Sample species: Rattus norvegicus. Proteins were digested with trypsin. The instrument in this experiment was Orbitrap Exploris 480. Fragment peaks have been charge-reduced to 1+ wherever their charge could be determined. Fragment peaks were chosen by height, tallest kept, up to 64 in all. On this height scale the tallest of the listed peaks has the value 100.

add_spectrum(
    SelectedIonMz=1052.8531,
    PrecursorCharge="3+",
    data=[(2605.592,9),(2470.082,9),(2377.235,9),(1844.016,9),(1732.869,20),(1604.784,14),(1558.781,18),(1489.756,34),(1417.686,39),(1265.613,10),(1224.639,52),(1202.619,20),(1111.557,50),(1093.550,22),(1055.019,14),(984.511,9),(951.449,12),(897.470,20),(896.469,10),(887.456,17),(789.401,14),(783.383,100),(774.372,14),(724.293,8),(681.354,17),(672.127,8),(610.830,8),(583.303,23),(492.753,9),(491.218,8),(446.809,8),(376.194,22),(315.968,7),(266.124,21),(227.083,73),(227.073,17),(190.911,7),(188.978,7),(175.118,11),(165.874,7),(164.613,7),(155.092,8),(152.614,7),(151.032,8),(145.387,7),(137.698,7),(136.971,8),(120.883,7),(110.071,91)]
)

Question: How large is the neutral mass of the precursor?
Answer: The m/z less the proton mass (1.00728), all multiplied by 3, is 3155.537 Da.

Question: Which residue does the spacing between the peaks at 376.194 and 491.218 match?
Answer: The step is 115.024; aspartate (D) has residue mass 115.027 and matches it.

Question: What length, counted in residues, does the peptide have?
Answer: Residue count: 25.

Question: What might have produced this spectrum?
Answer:
  (+304.21)-YDAEISQIHQSVTDTNVILSM(+15.99)DNSR	secure, 99%

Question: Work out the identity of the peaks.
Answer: 110.071 = imm. H, 175.118 = y1, 266.124 = int. HQ, 376.194 = y3, 491.218 = y4, 583.303 = b2, 681.354 = b9(2+), 774.372 = y7-CH4SO, 783.383 = b4, 887.456 = y8-CH4SO, 896.469 = b5, 951.449 = y8, 1093.550 = b7-H2O, 1111.557 = b7, 1224.639 = b8, 1265.613 = y11, 1417.686 = y13-CH4SO, 1489.756 = b10, 1558.781 = b11-H2O